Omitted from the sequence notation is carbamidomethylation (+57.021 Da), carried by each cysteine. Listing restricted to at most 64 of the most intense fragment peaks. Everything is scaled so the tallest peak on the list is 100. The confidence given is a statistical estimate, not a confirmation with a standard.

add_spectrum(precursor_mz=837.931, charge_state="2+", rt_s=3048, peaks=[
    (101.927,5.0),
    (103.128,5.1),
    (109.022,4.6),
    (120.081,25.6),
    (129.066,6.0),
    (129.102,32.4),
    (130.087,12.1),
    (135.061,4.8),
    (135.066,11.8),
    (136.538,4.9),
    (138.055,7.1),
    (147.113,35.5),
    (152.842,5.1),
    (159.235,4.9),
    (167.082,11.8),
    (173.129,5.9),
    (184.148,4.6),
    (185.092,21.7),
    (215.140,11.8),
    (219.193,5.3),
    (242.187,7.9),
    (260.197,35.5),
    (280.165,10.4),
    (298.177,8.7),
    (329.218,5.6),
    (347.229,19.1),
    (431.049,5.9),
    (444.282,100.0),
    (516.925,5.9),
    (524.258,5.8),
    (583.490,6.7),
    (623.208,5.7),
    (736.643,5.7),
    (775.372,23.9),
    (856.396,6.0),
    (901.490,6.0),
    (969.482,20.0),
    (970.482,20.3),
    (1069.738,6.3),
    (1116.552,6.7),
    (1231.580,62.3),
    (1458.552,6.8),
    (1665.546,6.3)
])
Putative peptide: FDIQRDPLMDPSLK [0.90]
Molecular formula: C74H119N19O23S; Calculated mass: 1673.8447 Da; Bonds covered: 6 of 13; Neutral mass: 1673.847 Da; Residues whose order the peaks leave open: F1-D6, P7-M9
Peak labels:
120.081,imm(F)
129.102,y1-H2O
130.087,y1-NH3
147.113,y1
167.082,int(PS-H2O)
185.092,int(PS)
242.187,y2-H2O
260.197,y2
280.165,int(PSL-H2O)
298.177,int(PSL)
329.218,y3-H2O
347.229,y3
444.282,y4
775.372,b6
1116.552,b9
1231.580,b10

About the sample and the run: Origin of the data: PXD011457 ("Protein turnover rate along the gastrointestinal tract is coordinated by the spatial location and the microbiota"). The sample derives from Mus musculus. Proteins were proteolysed with trypsin. The experiment used HCD for fragmentation.